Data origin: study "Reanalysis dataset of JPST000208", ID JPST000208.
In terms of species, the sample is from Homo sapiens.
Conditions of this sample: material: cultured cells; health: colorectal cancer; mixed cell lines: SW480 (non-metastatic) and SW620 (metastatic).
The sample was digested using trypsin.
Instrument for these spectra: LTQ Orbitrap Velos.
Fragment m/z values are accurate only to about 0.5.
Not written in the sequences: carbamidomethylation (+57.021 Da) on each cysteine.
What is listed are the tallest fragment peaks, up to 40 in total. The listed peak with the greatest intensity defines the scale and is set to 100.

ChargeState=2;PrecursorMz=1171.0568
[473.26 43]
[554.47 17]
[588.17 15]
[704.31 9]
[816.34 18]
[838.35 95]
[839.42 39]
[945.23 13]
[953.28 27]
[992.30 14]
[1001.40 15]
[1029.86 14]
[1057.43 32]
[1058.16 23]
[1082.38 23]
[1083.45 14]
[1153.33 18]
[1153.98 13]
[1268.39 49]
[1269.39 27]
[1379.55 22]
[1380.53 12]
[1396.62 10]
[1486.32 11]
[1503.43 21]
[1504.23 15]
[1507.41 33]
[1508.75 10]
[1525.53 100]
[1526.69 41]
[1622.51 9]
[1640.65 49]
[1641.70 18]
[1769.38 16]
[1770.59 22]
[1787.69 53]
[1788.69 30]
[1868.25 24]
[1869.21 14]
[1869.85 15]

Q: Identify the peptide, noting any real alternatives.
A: VQLNVFDEQGEEDSYDLKGR (very strong)

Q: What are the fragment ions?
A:
1525.53: y13+
838.35: y7+
1787.69: y15+
1268.39: y11+
1640.65: y14+
473.26: y4+
1526.69: y13+ isotope
839.42: y7+ isotope
1057.43: y18++
1788.69: y15+ isotope
953.28: y8+
1269.39: y11+ isotope
1082.38: y9+
1770.59: y15-NH3+
1379.55: y12-NH3+
1503.43: b13+
1641.70: y14+ isotope
816.34: b7+
588.17: y5+
1001.40: y17++
1083.45: y9+ isotope
945.23: b8+
1380.53: y12-NH3+ isotope
1396.62: y12+
1622.51: y14-H2O+

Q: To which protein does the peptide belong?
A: Protein diaphanous homolog 1 (DIAPH1, O60610), residues 360 to 379.

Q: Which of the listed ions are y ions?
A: y4, y5, y7, y8, y9, y11, y12, y13, y14, y15, y17 and y18.

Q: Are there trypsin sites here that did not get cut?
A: The missed-cleavage count is 1, with no cut after K18.